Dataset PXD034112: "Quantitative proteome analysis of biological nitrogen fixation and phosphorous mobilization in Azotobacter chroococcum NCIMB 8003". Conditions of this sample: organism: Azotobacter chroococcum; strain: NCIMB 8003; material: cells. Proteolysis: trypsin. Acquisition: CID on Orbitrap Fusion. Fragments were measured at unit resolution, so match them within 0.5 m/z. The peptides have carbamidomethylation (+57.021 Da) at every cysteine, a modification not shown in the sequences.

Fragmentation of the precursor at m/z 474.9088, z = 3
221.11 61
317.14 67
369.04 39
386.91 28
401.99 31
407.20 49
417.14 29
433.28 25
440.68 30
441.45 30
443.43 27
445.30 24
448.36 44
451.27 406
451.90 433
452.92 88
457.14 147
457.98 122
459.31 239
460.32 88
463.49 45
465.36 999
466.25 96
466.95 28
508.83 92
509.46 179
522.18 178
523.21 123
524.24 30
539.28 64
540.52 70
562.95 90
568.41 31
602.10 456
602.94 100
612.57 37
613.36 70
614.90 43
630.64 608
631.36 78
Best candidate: YGWDWRELAAR
Confidence: 99%
Competing matches: none in contention
Modified residues: none
Molecular formula: C66H91N19O17
Explained intensity: 35%
Bond coverage: 5 of 10
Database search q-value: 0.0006
Precursor neutral mass: 1421.705 Da
Order not shown by the fragments: W5-L8, A9-R11
Marked peaks: 317.14 is y3+, 451.27 is y7++, 508.83 is y8++, 602.10 is y9++, 630.64 is y10++, 221.11 is b2+, 407.20 is b3+, 522.18 is b4+